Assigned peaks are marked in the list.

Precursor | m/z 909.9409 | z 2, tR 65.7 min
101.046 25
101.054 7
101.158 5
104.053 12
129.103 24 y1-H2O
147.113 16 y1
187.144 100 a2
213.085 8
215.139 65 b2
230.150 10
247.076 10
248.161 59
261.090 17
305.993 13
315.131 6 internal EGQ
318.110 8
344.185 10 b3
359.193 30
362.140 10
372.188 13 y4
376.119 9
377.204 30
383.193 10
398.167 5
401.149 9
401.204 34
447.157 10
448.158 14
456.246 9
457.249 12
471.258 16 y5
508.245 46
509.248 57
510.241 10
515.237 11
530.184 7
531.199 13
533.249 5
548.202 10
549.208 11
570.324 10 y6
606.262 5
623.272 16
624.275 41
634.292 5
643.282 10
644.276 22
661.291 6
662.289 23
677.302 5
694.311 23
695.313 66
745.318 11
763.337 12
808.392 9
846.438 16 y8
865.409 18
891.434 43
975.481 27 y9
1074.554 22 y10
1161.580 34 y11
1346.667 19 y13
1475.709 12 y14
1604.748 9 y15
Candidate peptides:
1. TLEEGQSVEFEVVD[-18.0106]GAK: probable
Modified residues: dehydration on D14
Bond coverage: 11 of 16
Precursor neutral mass: 1817.867 Da
Residues whose order the peaks leave open: T1-L2, G5-Q6, F10-E11, D14-A16

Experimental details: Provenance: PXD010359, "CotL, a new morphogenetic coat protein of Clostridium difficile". In terms of species, the sample is from Clostridioides difficile 630. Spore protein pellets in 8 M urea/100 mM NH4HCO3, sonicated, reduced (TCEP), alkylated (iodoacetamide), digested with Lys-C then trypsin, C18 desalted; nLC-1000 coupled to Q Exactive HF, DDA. Experimental condition: strain: 630; material: spores; extract: total spore proteins, urea 8 M. Cleavage enzyme: trypsin. MS2 spectra: HCD, acquired on Q Exactive HF.